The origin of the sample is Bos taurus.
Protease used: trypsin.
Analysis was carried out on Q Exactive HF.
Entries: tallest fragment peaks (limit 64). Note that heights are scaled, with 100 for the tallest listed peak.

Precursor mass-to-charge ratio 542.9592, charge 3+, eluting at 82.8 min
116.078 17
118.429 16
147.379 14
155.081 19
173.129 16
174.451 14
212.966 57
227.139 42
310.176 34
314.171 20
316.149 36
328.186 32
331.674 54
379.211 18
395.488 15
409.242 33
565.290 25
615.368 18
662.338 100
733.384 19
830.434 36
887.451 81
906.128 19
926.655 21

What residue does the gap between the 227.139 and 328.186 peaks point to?
The gap is 101.047, which matches threonine (T), residue mass 101.048.

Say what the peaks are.
379.211 [y3], 565.290 [y4], 662.338 [y5], 331.674 [y5^2], 733.384 [y6], 830.434 [y7], 887.451 [y8], 227.139 [b2], 328.186 [b3], 310.176 [b3-H2O], 409.242 [b4-H2O], 155.081 [internal-GP], 314.171 [internal-VDV], 316.149 [internal-TVD]

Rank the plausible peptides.
[Acetyl]-ALTVDVVGPAPWGFR
Confidence: confident